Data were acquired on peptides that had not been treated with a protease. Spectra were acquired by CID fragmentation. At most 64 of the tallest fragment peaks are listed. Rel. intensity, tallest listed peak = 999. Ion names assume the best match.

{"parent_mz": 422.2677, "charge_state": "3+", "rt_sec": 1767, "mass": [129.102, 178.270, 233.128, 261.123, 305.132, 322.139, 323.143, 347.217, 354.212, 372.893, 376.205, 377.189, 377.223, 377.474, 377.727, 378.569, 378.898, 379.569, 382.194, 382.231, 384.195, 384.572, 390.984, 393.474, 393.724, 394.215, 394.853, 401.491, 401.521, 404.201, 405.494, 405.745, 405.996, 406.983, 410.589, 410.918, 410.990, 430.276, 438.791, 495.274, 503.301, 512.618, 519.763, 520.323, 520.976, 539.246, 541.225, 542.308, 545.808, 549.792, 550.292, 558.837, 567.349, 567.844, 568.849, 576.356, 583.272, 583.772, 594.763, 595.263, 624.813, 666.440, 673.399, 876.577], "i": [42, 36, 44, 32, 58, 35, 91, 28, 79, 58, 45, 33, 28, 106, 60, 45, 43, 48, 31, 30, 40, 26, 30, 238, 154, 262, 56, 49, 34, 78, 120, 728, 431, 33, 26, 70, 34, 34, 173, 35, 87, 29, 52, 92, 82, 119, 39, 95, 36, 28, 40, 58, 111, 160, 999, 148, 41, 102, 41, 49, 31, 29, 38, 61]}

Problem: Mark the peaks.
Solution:
| m/z | ion |
|---|---|
| 666.440 | y5 |
| 876.577 | y7 +PL |
| 438.791 | y7(2+) |
| 520.323 | y8(2+) +Y |
| 347.217 | y8(3+) |
| 568.849 | y9(2+) +P |
| 379.569 | y9(3+) |
| 503.301 | b8(2+) |
| 567.349 | b9(2+) +K |
| 430.276 | y7-NH3(2+) |
| 558.837 | b9-NH3(2+) |

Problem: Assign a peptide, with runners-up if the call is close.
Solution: KPYPLHRIKL, 99%